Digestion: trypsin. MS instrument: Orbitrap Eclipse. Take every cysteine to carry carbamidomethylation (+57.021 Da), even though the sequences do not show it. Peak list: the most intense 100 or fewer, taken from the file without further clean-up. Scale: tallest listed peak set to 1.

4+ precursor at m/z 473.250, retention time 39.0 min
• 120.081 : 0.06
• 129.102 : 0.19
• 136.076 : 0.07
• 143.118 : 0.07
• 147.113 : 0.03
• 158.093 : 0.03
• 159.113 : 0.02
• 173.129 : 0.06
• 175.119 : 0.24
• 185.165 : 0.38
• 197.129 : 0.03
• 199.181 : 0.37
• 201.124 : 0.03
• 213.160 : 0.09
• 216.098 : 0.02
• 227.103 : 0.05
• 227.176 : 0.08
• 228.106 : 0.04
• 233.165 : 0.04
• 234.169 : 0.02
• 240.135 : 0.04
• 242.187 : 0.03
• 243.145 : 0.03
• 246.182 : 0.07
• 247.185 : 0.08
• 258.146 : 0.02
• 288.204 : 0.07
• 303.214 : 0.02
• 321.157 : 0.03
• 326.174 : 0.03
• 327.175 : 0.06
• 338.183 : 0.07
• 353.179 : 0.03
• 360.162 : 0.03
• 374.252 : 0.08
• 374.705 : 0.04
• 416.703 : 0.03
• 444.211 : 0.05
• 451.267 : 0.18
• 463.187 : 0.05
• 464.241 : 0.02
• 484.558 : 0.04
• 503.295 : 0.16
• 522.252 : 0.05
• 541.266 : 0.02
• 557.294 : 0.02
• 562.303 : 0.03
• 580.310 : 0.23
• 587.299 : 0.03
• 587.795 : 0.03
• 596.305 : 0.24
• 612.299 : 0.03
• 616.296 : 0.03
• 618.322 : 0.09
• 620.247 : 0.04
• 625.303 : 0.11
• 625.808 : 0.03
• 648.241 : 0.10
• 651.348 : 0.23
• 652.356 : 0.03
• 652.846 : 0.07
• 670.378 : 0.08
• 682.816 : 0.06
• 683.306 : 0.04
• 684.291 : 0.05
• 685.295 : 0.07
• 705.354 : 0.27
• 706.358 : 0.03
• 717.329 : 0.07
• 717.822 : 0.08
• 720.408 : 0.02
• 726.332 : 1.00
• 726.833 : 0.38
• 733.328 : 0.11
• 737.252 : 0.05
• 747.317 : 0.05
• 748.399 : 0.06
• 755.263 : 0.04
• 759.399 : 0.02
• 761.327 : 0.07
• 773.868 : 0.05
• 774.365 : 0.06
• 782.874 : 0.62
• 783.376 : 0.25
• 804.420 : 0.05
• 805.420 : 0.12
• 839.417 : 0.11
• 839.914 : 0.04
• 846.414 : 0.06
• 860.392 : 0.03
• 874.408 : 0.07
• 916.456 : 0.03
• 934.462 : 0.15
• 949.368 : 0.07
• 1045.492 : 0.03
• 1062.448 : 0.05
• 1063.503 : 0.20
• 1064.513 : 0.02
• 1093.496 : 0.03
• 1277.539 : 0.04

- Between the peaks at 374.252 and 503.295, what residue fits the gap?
  Difference 129.043, in line with glutamate (E) (residue mass 129.043).

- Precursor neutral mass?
  1888.971 Da. Working: subtract the proton mass 1.00728 from the m/z, then multiply by 4.

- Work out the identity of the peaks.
  y1 +R at 175.119 | y2 +K at 303.214 | y3 +A at 374.252 | y4 +E at 503.295 | y5 +D at 618.322 | y6 +S at 705.354 | y6 2+ at 353.179 | y7 +V at 804.420 | y9 +CE at 1093.496 | y10 2+ +R at 625.303 | y11 2+ +D at 682.816 | y12 2+ +S at 726.332 | y12 3+ at 484.558 | y13 2+ +L at 782.874 | y13 3+ at 522.252 | y14 2+ +L at 839.417 | b2 +VI at 213.160 | y1-NH3 at 158.093 | y4-H2O 2+ at 243.145 | y10-H2O 2+ at 616.296 | y12-H2O 2+ at 717.329 | y12-NH3 2+ at 717.822 | y13-H2O 2+ at 773.868 | y13-NH3 2+ at 774.365 | a2 at 185.165 | int LS-CO at 173.129 | int LS at 201.124 | int DEAK at 444.211 | y10 2+ M+1 at 625.808 | y6 M+1 at 706.358 | y12 2+ M+1 at 726.833 | y13 2+ M+1 at 783.376 | y14 2+ M+1 at 839.914

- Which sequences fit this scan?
  VILLSDRCEVSDEAKR
Probability correct: 99%
Probable second peptide in the scan: IIKEEGPAELYR, 3+, precursor 473.26. Ions: b2 at 227.176 | y2 at 338.183 | y3 at 451.267 | y4 at 580.310 | y5 at 651.348 | b6 at 670.378 | y6 at 748.399 | y7 at 805.420 | y8 at 934.462 | y9 at 1063.503